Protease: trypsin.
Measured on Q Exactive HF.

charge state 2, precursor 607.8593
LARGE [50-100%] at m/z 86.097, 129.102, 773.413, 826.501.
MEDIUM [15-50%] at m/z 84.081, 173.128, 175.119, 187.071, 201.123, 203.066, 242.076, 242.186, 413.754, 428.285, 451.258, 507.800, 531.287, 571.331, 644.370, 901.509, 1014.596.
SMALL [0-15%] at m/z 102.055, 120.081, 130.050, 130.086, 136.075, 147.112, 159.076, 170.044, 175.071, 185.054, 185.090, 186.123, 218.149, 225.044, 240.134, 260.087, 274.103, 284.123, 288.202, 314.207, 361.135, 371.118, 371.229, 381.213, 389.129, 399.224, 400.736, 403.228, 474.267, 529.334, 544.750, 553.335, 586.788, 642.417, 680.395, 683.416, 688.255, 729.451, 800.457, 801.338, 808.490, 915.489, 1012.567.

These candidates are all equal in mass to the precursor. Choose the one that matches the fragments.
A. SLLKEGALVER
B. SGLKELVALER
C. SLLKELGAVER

C fits best. Matched b and y ions by option: 10 for A, 1 for B and 13 for C.

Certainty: firm
Peak identities: y(1) (175.119); y(3) (403.228); y(4) (474.267); y(5) (531.287); y(6) (644.370); y(7) (773.413); y(8) (901.509); y(8)²⁺ (451.258); y(9) (1014.596); y(9)²⁺ (507.800); b(2) (201.123); b(3) (314.207); b(7)²⁺ (371.229); b(5)-H2O (553.335); a(2) (173.128); internal-LK (242.186); imm(K-NH3) (84.081); imm(L/I) (86.097); imm(E) (102.055)
Likely interfering peptide: DSGEPSLTPLAK, 2+, precursor 607.82. Ions: y(1) (147.112); b(2) (203.066); y(2) (218.149); b(3) (260.087); b(4) (389.129); y(4) (428.285); y(5) (529.334); y(6) (642.417); y(7) (729.451); y(8) (826.501); y(10) (1012.567)